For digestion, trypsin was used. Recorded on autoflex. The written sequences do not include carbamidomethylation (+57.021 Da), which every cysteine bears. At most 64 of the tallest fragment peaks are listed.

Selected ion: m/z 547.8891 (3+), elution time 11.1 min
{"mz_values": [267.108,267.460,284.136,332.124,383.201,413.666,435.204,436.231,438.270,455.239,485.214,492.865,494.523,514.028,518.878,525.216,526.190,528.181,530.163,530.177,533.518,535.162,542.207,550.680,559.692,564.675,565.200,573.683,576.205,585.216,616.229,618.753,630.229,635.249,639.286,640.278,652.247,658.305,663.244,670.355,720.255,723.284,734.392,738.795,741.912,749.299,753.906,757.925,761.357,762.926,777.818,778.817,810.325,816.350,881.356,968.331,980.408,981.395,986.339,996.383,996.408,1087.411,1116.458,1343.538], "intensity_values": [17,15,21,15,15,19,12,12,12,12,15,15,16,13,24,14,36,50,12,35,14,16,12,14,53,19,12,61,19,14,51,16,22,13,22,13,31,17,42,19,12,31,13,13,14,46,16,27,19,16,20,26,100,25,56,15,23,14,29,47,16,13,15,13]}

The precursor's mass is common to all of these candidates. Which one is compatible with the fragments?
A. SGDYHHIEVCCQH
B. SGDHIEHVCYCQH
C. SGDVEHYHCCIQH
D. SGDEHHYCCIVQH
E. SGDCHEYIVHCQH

Answer: D
Tally of matched b and y ions: 3 for A, 4 for B, 3 for C, 13 for D and 3 for E.

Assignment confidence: 99%
Marked peaks: 284.136 [y2] | 383.201 [y3] | 816.350 [y6] | 1116.458 [y8] | 749.299 [y11++] | 777.818 [y12++] | 518.878 [y12+++] | 526.190 [b5] | 663.244 [b6] | 332.124 [b6++] | 413.666 [b7++] | 986.339 [b8] | 573.683 [b9++] | 630.229 [b10++] | 267.108 [y2-NH3] | 639.286 [y5-NH3] | 618.753 [y9-NH3++] | 968.331 [b8-H2O] | 564.675 [b9-H2O++] | 635.249 [a6] | 542.207 [precursor-NH3+++]